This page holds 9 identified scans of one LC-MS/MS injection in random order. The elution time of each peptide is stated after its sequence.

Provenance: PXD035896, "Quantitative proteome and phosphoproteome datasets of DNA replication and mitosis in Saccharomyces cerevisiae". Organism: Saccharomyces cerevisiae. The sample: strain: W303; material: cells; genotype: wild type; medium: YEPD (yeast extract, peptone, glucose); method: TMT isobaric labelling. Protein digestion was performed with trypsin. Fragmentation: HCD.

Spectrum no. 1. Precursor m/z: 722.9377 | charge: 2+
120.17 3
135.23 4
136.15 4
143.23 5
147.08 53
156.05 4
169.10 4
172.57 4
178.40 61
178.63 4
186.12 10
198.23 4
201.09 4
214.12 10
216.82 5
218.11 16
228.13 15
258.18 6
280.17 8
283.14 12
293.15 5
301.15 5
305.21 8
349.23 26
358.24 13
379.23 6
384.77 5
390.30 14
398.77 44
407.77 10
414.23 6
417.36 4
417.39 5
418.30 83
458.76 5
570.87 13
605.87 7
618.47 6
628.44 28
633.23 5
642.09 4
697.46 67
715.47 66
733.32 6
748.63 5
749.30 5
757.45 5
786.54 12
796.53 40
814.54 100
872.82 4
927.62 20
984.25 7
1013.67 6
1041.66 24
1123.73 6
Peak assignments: [(147.08, "y1+"), (186.12, "int(NV-CO)"), (201.09, "y2-NH3+"), (214.12, "int(NV)"), (218.11, "y2+"), (228.13, "int(IN)"), (283.14, "int(NVS-H2O)"), (301.15, "int(NVS)"), (305.21, "whole tag"), (390.30, "a1+"), (414.23, "int(SVIN)"), (418.30, "b1+"), (628.44, "b3+"), (697.46, "b4-H2O+"), (715.47, "b4+"), (786.54, "a5+"), (796.53, "b5-H2O+"), (814.54, "b5+"), (927.62, "b6+"), (1013.67, "a7+"), (1041.66, "b7+")]
Possible identities:
* [TMTpro]-LPLSVINVSAQ (almost certain)
tR = 63.6 min

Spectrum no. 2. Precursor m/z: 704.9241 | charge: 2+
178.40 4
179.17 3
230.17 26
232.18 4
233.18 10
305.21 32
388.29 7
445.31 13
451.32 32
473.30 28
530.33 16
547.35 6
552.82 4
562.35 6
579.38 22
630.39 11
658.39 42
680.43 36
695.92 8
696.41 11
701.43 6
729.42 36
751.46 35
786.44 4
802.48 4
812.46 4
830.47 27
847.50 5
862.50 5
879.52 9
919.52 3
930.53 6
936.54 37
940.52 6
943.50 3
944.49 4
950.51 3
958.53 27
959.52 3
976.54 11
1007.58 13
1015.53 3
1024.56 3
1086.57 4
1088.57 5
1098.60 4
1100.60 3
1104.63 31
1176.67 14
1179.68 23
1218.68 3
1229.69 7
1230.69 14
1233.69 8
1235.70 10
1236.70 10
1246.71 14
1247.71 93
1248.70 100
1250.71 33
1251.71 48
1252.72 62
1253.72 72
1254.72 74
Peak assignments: [(305.21, "whole tag"), (445.31, "a2+"), (451.32, "y1+"), (473.30, "b2+"), (530.33, "b3+"), (562.35, "y2-NH3+"), (579.38, "y2+"), (630.39, "a4+"), (658.39, "b4+"), (680.43, "y3+"), (695.92, "precursor-H2O++"), (696.41, "precursor-NH3++"), (701.43, "a5+"), (729.42, "b5+"), (751.46, "y4+"), (802.48, "a6+"), (812.46, "b6-H2O+"), (830.47, "b6+"), (862.50, "y5-NH3+"), (879.52, "y5+"), (919.52, "y6-NH3+"), (930.53, "a7+"), (936.54, "y6+"), (940.52, "b7-H2O+"), (958.53, "b7+"), (1007.58, "y7+")]
Possible identities:
* [TMTpro]-PAGQATQK[TMTpro] (almost certain)
tR = 8.3 min

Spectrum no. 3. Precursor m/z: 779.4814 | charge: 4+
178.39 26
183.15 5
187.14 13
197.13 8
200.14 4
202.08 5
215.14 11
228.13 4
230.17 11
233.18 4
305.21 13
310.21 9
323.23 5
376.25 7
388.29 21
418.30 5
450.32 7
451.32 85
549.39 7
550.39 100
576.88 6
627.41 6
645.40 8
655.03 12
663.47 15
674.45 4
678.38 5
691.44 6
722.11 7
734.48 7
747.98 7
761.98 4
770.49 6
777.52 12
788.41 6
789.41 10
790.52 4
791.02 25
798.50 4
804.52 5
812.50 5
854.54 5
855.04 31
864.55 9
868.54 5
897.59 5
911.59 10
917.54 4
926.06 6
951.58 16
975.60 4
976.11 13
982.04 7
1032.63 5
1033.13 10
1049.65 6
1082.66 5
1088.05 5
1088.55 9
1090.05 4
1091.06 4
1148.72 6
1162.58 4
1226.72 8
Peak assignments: [(187.14, "a2+"), (197.13, "b2-H2O+"), (200.14, "int(NI-CO)"), (202.08, "int(SN)"), (215.14, "b2+"), (228.13, "int(NI)"), (305.21, "whole tag"), (310.21, "b3-H2O+"), (451.32, "y1+"), (550.39, "y2+"), (663.47, "y3+"), (674.45, "int(K[TMTpro]QL)"), (722.11, "b14+++"), (777.52, "y4+"), (791.02, "b9++"), (855.04, "b10++"), (864.55, "y5+"), (911.59, "b11++"), (951.58, "y6+"), (976.11, "b12++"), (1032.63, "b7-NH3+"), (1033.13, "b13++"), (1049.65, "b7+"), (1082.66, "b14++"), (1148.72, "b8+"), (1226.72, "b17++")]
Possible identities:
* ITLTSTK[TMTpro]VK[TMTpro]QLENVSSNIVK[TMTpro] (almost certain)
tR = 48.5 min

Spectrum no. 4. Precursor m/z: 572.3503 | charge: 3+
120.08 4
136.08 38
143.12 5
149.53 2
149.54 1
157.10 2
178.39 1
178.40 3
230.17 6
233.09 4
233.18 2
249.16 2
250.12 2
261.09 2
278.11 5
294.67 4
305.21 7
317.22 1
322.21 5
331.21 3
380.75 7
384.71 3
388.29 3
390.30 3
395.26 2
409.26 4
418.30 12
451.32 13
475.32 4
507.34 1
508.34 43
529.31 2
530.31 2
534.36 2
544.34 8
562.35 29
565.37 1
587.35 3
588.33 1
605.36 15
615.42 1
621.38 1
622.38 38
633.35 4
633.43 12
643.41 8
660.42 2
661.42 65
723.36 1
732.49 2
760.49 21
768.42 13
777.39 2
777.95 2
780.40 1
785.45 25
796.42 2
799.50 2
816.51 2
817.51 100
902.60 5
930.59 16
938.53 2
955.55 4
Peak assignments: [(136.08, "Y immonium"), (157.10, "int(VG)"), (250.12, "int(YN-CO)"), (278.11, "int(YN)"), (305.21, "whole tag"), (384.71, "y4-NH3++"), (390.30, "a1+"), (418.30, "b1+"), (451.32, "y1+"), (475.32, "b2+"), (508.34, "y2+"), (534.36, "a3+"), (544.34, "b3-H2O+"), (562.35, "b3+"), (605.36, "y3-NH3+"), (622.38, "y3+"), (633.43, "a4+"), (643.41, "b4-H2O+"), (661.42, "b4+"), (732.49, "a5+"), (760.49, "b5+"), (768.42, "y4-NH3+"), (785.45, "y4+"), (799.50, "b6-H2O+"), (817.51, "b6+"), (902.60, "a7+"), (930.59, "b7+"), (938.53, "y6-NH3+"), (955.55, "y6+")]
Possible identities:
* [TMTpro]-IGSVVGIYNGK[TMTpro] (almost certain)
tR = 42.5 min

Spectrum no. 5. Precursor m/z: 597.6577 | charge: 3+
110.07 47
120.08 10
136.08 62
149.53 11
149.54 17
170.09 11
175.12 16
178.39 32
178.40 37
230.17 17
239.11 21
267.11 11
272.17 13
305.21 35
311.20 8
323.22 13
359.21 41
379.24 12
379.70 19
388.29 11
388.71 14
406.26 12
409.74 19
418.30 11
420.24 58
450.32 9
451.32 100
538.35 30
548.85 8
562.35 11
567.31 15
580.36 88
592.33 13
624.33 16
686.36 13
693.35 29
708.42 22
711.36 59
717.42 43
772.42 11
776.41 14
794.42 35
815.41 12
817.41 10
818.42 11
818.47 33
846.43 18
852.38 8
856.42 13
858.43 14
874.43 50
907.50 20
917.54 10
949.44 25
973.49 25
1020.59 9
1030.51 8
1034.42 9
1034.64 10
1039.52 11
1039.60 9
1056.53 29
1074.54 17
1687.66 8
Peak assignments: [(110.07, "H immonium"), (120.08, "F immonium"), (136.08, "Y immonium"), (239.11, "int(TH)"), (267.11, "int(HE)"), (305.21, "whole tag"), (359.21, "y3++"), (409.74, "y4++"), (420.24, "b1+"), (451.32, "y1+"), (562.35, "y2-H2O+"), (567.31, "b2+"), (580.36, "y2+"), (624.33, "b3+"), (686.36, "y9++"), (693.35, "b4-H2O+"), (711.36, "b4+"), (717.42, "y3+"), (818.47, "y4+"), (846.43, "a5+"), (856.42, "b5-H2O+"), (874.43, "b5+"), (917.54, "y5+"), (973.49, "b6+"), (1056.53, "b7-H2O+"), (1074.54, "b7+")]
Possible identities:
* [TMTpro]-N[Deamidated]FGSYVTHEK[TMTpro] (almost certain)
tR = 20.8 min

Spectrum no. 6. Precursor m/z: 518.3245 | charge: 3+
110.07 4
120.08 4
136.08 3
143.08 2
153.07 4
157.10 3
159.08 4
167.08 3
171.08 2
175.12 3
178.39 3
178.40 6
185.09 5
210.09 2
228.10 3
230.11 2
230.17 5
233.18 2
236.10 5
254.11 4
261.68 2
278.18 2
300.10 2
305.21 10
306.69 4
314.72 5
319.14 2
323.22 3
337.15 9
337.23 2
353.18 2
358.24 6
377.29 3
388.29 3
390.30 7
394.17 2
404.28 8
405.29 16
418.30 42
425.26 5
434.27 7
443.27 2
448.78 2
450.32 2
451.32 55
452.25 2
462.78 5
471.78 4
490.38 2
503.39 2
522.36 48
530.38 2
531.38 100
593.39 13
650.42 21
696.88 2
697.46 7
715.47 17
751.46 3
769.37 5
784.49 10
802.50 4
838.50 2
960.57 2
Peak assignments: [(143.08, "int(AA)"), (157.10, "int(PS-CO)"), (159.08, "int(TG)"), (167.08, "int(PS-H2O)"), (185.09, "int(PS)"), (230.11, "int(TGA)"), (261.68, "y2++"), (305.21, "whole tag"), (390.30, "a1+"), (418.30, "b1+"), (451.32, "y1+"), (503.39, "a2+"), (522.36, "y2+"), (531.38, "b2+"), (593.39, "y3+"), (650.42, "y4+"), (697.46, "b4-H2O+"), (715.47, "b4+"), (751.46, "y5+"), (784.49, "b5-H2O+"), (802.50, "b5+"), (838.50, "y6+"), (960.57, "b7+")]
Possible identities:
* [TMTpro]-IIPSSTGAAK[TMTpro] (almost certain)
tR = 21.1 min

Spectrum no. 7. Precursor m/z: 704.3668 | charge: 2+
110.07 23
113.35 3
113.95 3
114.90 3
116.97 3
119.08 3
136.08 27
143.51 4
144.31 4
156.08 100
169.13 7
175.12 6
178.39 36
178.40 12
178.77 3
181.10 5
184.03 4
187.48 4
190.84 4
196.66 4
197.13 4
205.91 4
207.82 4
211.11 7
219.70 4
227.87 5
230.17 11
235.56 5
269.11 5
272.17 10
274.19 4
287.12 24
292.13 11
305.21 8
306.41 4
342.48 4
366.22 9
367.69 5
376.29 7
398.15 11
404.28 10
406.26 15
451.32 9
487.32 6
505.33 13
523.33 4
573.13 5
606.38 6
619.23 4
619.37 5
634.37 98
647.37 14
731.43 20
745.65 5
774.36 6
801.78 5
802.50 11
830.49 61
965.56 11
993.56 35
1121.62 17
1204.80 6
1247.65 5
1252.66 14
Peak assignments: [(110.07, "H immonium"), (136.08, "Y immonium"), (156.08, "y1+"), (169.13, "int(PV-CO)"), (197.13, "int(PV)"), (269.11, "y2-H2O+"), (287.12, "y2+"), (292.13, "int(YQ)"), (305.21, "whole tag"), (398.15, "y3-NH3+"), (406.26, "b1+"), (487.32, "b2-H2O+"), (505.33, "b2+"), (606.38, "a3+"), (634.37, "b3+"), (731.43, "b4+"), (774.36, "y6+"), (802.50, "a5+"), (830.49, "b5+"), (965.56, "a6+"), (993.56, "b6+"), (1121.62, "b7+"), (1252.66, "b8+")]
Possible identities:
* [TMTpro]-TVEPVYQMH (almost certain)
tR = 16.0 min

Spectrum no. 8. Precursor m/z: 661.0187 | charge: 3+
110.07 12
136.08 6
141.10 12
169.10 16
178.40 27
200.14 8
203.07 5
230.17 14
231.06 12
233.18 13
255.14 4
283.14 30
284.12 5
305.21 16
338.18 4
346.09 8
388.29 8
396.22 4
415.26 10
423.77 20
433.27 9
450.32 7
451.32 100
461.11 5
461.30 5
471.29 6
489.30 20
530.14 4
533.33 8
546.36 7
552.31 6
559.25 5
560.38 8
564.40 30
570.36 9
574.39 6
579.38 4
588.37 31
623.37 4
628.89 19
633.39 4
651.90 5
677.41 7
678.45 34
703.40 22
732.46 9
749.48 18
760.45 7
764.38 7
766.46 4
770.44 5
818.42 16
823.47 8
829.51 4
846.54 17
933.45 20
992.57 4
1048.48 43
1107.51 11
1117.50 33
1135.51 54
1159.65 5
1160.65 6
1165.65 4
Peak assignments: [(141.10, "int(PA-CO)"), (169.10, "int(PA)"), (203.07, "int(DS)"), (231.06, "int(DD)"), (283.14, "int(PAN)"), (305.21, "whole tag"), (346.09, "int(DDD)"), (396.22, "int(PANI)"), (415.26, "y5-NH3++"), (423.77, "y5++"), (451.32, "y1+"), (461.11, "int(DDDD)"), (461.30, "a2+"), (471.29, "b2-H2O+"), (489.30, "b2+"), (560.38, "a3+"), (564.40, "y2+"), (570.36, "b3-H2O+"), (588.37, "b3+"), (678.45, "y3+"), (703.40, "b4+"), (732.46, "y4-NH3+"), (749.48, "y4+"), (818.42, "b5+"), (829.51, "y5-NH3+"), (846.54, "y5+"), (933.45, "b6+"), (1048.48, "b7+"), (1107.51, "a8+"), (1117.50, "b8-H2O+"), (1135.51, "b8+")]
Possible identities:
* [TMTpro]-PSVDDDDSPANIK[TMTpro] (almost certain)
tR = 17.8 min

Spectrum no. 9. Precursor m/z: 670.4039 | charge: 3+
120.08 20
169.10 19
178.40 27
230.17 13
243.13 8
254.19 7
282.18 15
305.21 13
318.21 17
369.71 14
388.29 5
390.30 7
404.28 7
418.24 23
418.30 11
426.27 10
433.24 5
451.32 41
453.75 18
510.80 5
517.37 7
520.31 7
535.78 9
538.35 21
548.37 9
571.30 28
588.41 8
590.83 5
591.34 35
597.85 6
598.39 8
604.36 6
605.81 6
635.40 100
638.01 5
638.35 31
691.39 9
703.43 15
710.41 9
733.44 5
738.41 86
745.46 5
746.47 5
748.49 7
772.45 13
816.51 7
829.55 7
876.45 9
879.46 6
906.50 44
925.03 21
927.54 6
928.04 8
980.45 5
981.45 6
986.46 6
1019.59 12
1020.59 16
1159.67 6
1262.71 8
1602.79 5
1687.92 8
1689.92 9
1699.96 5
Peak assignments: [(120.08, "F immonium"), (169.10, "int(PA)"), (243.13, "int(LE)"), (282.18, "int(PAI)"), (305.21, "whole tag"), (318.21, "y3++"), (451.32, "y1+"), (520.31, "b2+"), (538.35, "y2+"), (591.34, "b3+"), (635.40, "y3+"), (710.41, "a4+"), (738.41, "b4+"), (745.46, "y11++"), (748.49, "y4+"), (906.50, "b6+"), (1019.59, "b7+")]
Possible identities:
* [TMTpro]-TNAFPAILEIPSK[TMTpro] (almost certain)
tR = 68.4 min